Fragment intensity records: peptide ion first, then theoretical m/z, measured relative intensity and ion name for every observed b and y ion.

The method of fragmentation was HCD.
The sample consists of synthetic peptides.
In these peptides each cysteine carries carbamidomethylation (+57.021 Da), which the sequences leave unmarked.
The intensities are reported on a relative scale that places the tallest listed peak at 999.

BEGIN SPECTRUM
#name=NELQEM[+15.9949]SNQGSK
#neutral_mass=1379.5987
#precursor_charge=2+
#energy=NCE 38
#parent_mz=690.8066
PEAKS
{147.113, 90} (y1)
{234.145, 91} (y2)
{244.093, 999} (b2)
{291.166, 254} (y3)
{357.177, 401} (b3)
{419.225, 133} (y4)
{485.235, 19} (b4)
{512.722, 9} (y9++)
{533.268, 146} (y5)
{569.264, 13} (y10++)
{614.278, 21} (b5)
{620.300, 301} (y6)
{767.335, 143} (y7)
{896.378, 237} (y8)
{1024.436, 119} (y9)
{1137.521, 56} (y10)
END SPECTRUM

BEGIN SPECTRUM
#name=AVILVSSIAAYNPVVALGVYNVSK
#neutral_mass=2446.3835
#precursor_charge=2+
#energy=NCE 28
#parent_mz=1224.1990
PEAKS
{234.145, 151} (y2)
{284.197, 407} (b3)
{397.281, 455} (b4)
{447.256, 162} (y4)
{496.349, 498} (b5)
{583.381, 168} (b6)
{610.320, 289} (y5)
{670.413, 145} (b7)
{766.409, 285} (y7)
{854.535, 527} (b9)
{879.493, 221} (y8)
{925.572, 462} (b10)
{950.531, 472} (y9)
{1088.635, 150} (b11)
{1245.720, 999} (y12)
{1359.763, 561} (y13)
{1522.826, 456} (y14)
{1593.864, 589} (y15)
{1664.901, 685} (y16)
END SPECTRUM

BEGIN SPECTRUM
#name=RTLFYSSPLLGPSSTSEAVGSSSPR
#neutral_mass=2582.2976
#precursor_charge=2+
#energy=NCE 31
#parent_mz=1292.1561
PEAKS
{175.119, 283} (y1)
{258.156, 86} (b2)
{272.172, 506} (y2)
{359.204, 207} (y3)
{371.240, 94} (b3)
{446.236, 120} (y4)
{518.309, 117} (b4)
{533.268, 109} (y5)
{590.289, 211} (y6)
{681.372, 110} (b5)
{689.358, 110} (y7)
{760.395, 999} (y8)
{768.404, 199} (b6)
{855.436, 498} (b7)
{976.469, 103} (y10)
{1065.573, 214} (b9)
{1077.517, 141} (y11)
{1164.549, 127} (y12)
{1178.657, 552} (b10)
{1235.678, 346} (b11)
{1348.634, 322} (y14)
{1405.655, 489} (y15)
{1419.763, 112} (b13)
{1518.740, 129} (y16)
{1728.876, 292} (y18)
{1815.908, 90} (y19)
{1823.917, 219} (b17)
END SPECTRUM

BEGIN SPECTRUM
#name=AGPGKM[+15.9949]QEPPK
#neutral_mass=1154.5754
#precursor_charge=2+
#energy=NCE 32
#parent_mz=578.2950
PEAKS
{129.066, 34} (b2)
{147.113, 65} (y1)
{226.119, 16} (b3)
{244.166, 371} (y2)
{283.140, 50} (b4)
{341.218, 999} (y3)
{408.189, 36} (b8++)
{456.716, 40} (b9++)
{465.739, 49} (y8++)
{470.261, 42} (y4)
{514.266, 631} (y9++)
{542.776, 254} (y10++)
{745.355, 78} (y6)
{815.372, 215} (b8)
{873.450, 35} (y7)
{912.424, 40} (b9)
{930.471, 104} (y8)
END SPECTRUM

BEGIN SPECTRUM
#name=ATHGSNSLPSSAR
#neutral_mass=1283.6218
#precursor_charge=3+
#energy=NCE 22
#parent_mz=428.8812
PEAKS
{173.092, 1} (b2)
{175.119, 6} (y1)
{210.614, 1} (y4++)
{246.156, 2} (y2)
{259.140, 340} (y5++)
{315.682, 6} (y6++)
{328.143, 49} (b7++)
{333.188, 17} (y3)
{367.172, 18} (b4)
{384.685, 20} (b8++)
{420.220, 59} (y4)
{433.212, 1} (b9++)
{454.204, 5} (b5)
{517.273, 999} (y5)
{568.247, 17} (b6)
{630.357, 4} (y6)
{655.279, 348} (b7)
{717.389, 1} (y7)
{768.363, 47} (b8)
END SPECTRUM

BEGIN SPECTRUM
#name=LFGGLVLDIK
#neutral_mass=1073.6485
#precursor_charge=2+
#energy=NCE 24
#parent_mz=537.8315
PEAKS
{147.113, 19} (y1)
{260.197, 61} (y2)
{261.160, 307} (b2)
{318.181, 37} (b3)
{375.203, 25} (b4)
{375.224, 21} (y3)
{407.755, 3} (y8++)
{481.289, 71} (y9++)
{488.308, 38} (y4)
{587.376, 82} (y5)
{700.460, 31} (y6)
{757.482, 66} (y7)
{814.503, 999} (y8)
{928.550, 4} (b9)
{961.572, 178} (y9)
END SPECTRUM

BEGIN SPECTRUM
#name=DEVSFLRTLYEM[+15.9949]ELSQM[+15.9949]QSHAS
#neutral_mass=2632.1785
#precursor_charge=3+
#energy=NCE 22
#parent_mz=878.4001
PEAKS
{106.050, 44} (y1)
{177.087, 44} (y2)
{245.077, 625} (b2)
{314.146, 164} (y3)
{344.145, 290} (b3)
{401.178, 146} (y4)
{402.669, 84} (y7++)
{431.177, 96} (b4)
{446.185, 154} (y8++)
{502.727, 149} (y9++)
{529.237, 151} (y5)
{567.248, 74} (y10++)
{578.246, 66} (b5)
{612.817, 82} (b10++)
{640.766, 142} (y11++)
{676.272, 296} (y6)
{677.338, 114} (b11++)
{691.330, 82} (b6)
{705.287, 133} (y12++)
{750.856, 239} (b12++)
{786.819, 244} (y13++)
{804.331, 315} (y7)
{815.377, 670} (b13++)
{847.431, 156} (b7)
{871.919, 302} (b14++)
{891.362, 999} (y8)
{915.435, 163} (b15++)
{948.479, 73} (b8)
{971.935, 80} (y16++)
{1004.447, 216} (y9)
{1028.477, 149} (y17++)
{1052.982, 70} (b17++)
{1061.563, 374} (b9)
{1102.012, 121} (y18++)
{1133.489, 108} (y10)
{1145.528, 515} (y19++)
{1195.062, 112} (y20++)
{1224.626, 174} (b10)
{1353.668, 66} (b11)
END SPECTRUM

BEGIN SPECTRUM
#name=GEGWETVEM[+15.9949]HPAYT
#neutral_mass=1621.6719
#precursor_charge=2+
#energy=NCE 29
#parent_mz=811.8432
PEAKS
{120.066, 70} (y1)
{187.071, 494} (b2)
{283.129, 347} (y2)
{430.172, 435} (b4)
{451.219, 650} (y4)
{559.215, 277} (b5)
{588.278, 362} (y5)
{660.262, 139} (b6)
{670.782, 55} (b12++)
{690.300, 77} (y11++)
{718.811, 29} (y12++)
{735.313, 278} (y6)
{752.314, 38} (b13++)
{759.331, 80} (b7)
{864.356, 709} (y7)
{888.373, 25} (b8)
{963.424, 519} (y8)
{1035.409, 20} (b9)
{1064.472, 999} (y9)
{1172.468, 66} (b10)
{1193.514, 802} (y10)
{1340.558, 51} (b12)
{1379.594, 35} (y11)
{1436.615, 82} (y12)
END SPECTRUM

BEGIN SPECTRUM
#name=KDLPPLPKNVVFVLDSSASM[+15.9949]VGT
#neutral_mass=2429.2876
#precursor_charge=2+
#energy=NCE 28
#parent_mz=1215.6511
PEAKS
{357.213, 211} (b3)
{423.191, 145} (y4)
{454.266, 102} (b4)
{510.223, 154} (y5)
{581.260, 65} (y6)
{664.403, 643} (b6)
{668.292, 85} (y7)
{755.324, 290} (y8)
{838.493, 220} (b15++)
{870.351, 168} (y9)
{882.009, 107} (b16++)
{925.525, 89} (b17++)
{961.043, 301} (b18++)
{983.435, 246} (y10)
{1004.559, 368} (b19++)
{1037.548, 495} (y20++)
{1078.077, 689} (b20++)
{1094.090, 282} (y21++)
{1102.662, 226} (b10)
{1127.611, 999} (b21++)
{1156.122, 400} (b22++)
{1201.730, 268} (b11)
{1229.572, 84} (y12)
{1348.799, 117} (b12)
{1447.867, 177} (b13)
{1560.951, 83} (b14)
END SPECTRUM

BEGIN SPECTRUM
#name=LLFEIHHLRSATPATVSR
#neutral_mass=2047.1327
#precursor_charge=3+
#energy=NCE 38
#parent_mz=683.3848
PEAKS
{175.119, 999} (y1)
{227.175, 213} (b2)
{579.833, 153} (y11++)
{580.340, 152} (b9++)
{630.357, 231} (y6)
{648.363, 438} (y12++)
{716.892, 517} (y13++)
{773.434, 438} (y14++)
{802.442, 95} (y8)
{837.955, 508} (y15++)
{889.474, 242} (y9)
{890.488, 199} (b7)
{911.490, 773} (y16++)
{968.032, 214} (y17++)
END SPECTRUM

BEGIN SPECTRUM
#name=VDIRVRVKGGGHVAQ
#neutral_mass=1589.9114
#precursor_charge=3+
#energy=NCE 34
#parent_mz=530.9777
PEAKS
{147.076, 560} (y1)
{218.114, 344} (y2)
{317.182, 16} (y3)
{370.232, 13} (b6++)
{569.346, 35} (b11++)
{637.876, 999} (b12++)
{687.410, 272} (b13++)
{722.928, 244} (b14++)
END SPECTRUM

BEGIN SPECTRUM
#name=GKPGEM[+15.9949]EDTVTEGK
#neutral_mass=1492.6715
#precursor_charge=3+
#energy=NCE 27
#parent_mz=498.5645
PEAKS
{147.113, 19} (y1)
{186.124, 618} (b2)
{204.134, 218} (y2)
{217.616, 17} (y4++)
{267.150, 26} (y5++)
{308.642, 12} (b6++)
{317.674, 18} (y6++)
{333.177, 73} (y3)
{373.163, 16} (b7++)
{430.676, 19} (b8++)
{434.225, 525} (y4)
{469.241, 25} (b5)
{481.200, 38} (b9++)
{513.226, 23} (y9++)
{533.293, 228} (y5)
{616.276, 25} (b6)
{634.341, 270} (y6)
{645.780, 536} (b12++)
{654.785, 999} (y12++)
{745.319, 24} (b7)
{749.368, 146} (y7)
{860.345, 60} (b8)
{878.410, 75} (y8)
{961.393, 75} (b9)
{1025.446, 11} (y9)
{1060.462, 9} (b10)
{1211.510, 18} (y11)
END SPECTRUM

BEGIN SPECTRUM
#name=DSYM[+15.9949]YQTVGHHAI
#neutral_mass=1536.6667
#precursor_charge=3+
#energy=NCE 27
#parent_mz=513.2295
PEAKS
{132.102, 74} (y1)
{203.066, 148} (b2)
{203.139, 30} (y2)
{267.643, 25} (y5++)
{317.177, 43} (y6++)
{340.198, 105} (y3)
{366.130, 48} (b3)
{367.701, 33} (y7++)
{431.730, 24} (y8++)
{477.257, 45} (y4)
{513.262, 999} (y9++)
{534.278, 295} (y5)
{586.779, 397} (y10++)
{633.347, 104} (y6)
{668.311, 370} (y11++)
{676.228, 35} (b5)
{711.827, 43} (y12++)
{734.394, 161} (y7)
{1025.516, 63} (y9)
END SPECTRUM